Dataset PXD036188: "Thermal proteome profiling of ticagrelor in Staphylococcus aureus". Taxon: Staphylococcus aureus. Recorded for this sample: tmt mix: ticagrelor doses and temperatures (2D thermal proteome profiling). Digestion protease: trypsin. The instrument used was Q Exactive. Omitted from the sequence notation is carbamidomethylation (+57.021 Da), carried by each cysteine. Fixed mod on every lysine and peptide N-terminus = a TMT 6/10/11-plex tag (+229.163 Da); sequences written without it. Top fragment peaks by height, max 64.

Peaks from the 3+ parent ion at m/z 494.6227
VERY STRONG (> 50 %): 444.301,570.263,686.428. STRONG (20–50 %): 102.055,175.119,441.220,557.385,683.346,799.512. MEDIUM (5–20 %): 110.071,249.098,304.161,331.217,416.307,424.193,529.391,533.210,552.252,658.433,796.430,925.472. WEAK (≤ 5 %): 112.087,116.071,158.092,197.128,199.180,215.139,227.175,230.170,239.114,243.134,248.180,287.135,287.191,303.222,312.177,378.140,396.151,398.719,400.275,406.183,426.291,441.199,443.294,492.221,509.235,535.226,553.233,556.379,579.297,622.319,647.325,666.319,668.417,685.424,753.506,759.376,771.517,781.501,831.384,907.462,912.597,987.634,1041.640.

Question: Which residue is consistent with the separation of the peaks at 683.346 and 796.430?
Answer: The residue matching the gap of 113.084 is leucine or isoleucine (L/I), residue mass 113.084.

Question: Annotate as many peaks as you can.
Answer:
* 102.055 = E immonium
* 110.071 = H immonium
* 112.087 = R-NH3 immonium
* 158.092 = y1-NH3
* 175.119 = y1
* 199.180 = int LL-CO
* 215.139 = int LE-CO
* 227.175 = int LL
* 230.170 = tag ion
* 243.134 = int LE
* 287.135 = y2-NH3
* 303.222 = a1
* 304.161 = y2
* 331.217 = b1
* 378.140 = int EHE-H2O
* 396.151 = int EHE
* 398.719 = y6^2
* 416.307 = a2
* 424.193 = y3-NH3
* 426.291 = b2-H2O
* 441.220 = y3
* 444.301 = b2
* 509.235 = int IEHE
* 529.391 = a3
* 552.252 = y4-H2O
* 553.233 = y4-NH3
* 557.385 = b3
* 570.263 = y4
* 658.433 = a4
* 666.319 = y5-NH3
* 668.417 = b4-H2O
* 683.346 = y5
* 686.428 = b4
* 771.517 = a5
* 781.501 = b5-H2O
* 796.430 = y6
* 799.512 = b5
* 907.462 = y7-H2O
* 912.597 = b6
* 925.472 = y7
* 1041.640 = b7

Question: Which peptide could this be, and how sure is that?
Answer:
  TLLELIEHER - 99%